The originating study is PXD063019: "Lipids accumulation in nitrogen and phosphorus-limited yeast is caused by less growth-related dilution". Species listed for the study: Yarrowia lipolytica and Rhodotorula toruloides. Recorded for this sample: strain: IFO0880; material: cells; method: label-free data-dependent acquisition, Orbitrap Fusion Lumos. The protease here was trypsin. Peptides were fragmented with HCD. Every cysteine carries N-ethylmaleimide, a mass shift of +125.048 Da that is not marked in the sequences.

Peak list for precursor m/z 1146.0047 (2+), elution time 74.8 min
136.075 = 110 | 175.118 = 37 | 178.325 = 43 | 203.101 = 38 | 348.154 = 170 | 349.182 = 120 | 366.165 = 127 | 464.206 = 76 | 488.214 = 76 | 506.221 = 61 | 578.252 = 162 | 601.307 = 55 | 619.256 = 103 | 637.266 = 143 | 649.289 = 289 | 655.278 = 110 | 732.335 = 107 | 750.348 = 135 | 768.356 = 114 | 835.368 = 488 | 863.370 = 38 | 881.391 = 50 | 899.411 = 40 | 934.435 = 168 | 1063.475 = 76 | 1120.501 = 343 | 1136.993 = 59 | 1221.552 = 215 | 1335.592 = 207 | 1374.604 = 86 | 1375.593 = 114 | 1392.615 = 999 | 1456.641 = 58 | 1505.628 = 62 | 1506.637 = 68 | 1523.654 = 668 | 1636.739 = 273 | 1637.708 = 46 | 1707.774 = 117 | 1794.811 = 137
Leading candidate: TTYMSALMGNTGEVWANDSSR [0.99]
Mods: none | Chemical formula: C95H147N27O35S2 | Mass error: -2.0 ppm | Intensity explained: 92%
Peaks accounted for:
175.118 → y1
349.182 → y3
464.206 → y4
578.252 → y5
649.289 → y6
835.368 → y7
934.435 → y8
1063.475 → y9
1120.501 → y10
1221.552 → y11
1335.592 → y12
1392.615 → y13
1523.654 → y14
1636.739 → y15
1707.774 → y16
1794.811 → y17
203.101 → b2
366.165 → b3
655.278 → b6
768.356 → b7
899.411 → b8
1456.641 → b14
1374.604 → y13-H2O
1375.593 → y13-NH3
1505.628 → y14-H2O
1506.637 → y14-NH3
348.154 → b3-H2O
637.266 → b6-H2O
750.348 → b7-H2O
881.391 → b8-H2O
1136.993 → p-H2O²⁺
136.075 → immonium Y